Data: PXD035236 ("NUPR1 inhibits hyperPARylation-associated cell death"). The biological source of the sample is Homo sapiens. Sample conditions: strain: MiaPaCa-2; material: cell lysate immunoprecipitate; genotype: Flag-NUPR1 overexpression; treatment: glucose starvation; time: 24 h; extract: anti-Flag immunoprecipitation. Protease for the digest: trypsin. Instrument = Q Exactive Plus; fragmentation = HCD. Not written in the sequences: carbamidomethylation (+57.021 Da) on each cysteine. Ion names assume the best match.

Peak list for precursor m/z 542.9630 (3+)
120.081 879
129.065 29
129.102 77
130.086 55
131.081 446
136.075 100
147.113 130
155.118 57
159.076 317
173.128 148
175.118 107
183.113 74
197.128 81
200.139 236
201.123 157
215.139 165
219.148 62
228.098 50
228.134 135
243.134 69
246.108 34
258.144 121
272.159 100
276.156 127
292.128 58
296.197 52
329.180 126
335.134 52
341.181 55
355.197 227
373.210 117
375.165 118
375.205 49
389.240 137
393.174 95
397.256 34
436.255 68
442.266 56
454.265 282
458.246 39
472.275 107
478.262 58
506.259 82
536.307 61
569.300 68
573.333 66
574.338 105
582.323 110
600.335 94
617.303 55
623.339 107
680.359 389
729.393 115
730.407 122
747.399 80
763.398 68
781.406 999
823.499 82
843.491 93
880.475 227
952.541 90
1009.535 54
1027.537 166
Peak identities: 147.113: y1, 276.156: y2, 389.240: y3, 536.307: y4, 623.339: y5, 680.359: y6, 781.406: y7, 880.475: y8, 1027.537: y9, 159.076: b2, 272.159: b3, 373.210: b4, 472.275: b5, 600.335: b6, 747.399: b7, 129.102: y1-H2O, 130.086: y1-NH3, 258.144: y2-H2O, 763.398: y7-H2O, 1009.535: y9-H2O, 569.300: y10-H2O++, 355.197: b4-H2O, 454.265: b5-H2O, 582.323: b6-H2O, 729.393: b7-H2O, 131.081: a2, 173.128: int. TV-CO, 183.113: int. TV-H2O, 197.128: int. LT-H2O, 200.139: int. VQ-CO, 201.123: int. TV, 215.139: int. LT, 228.098: int. TGS-H2O, 228.134: int. VQ, 243.134: int. IE, 246.108: int. TGS, 292.128: int. GSF, 329.180: int. TVQ, 375.205: int. VQF, 393.174: int. TGSF, 442.266: int. LTVQ, 120.081: imm F
ID: SALTVQFVTGSFIEK (confidence 0.99)
Mods: none
Monoisotopic mass: 1625.8665 Da
Intensity explained: 83%
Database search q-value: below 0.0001
Species: Homo sapiens
Observed mass: 1625.867 Da
Order not fixed by the main ion series: S1-A2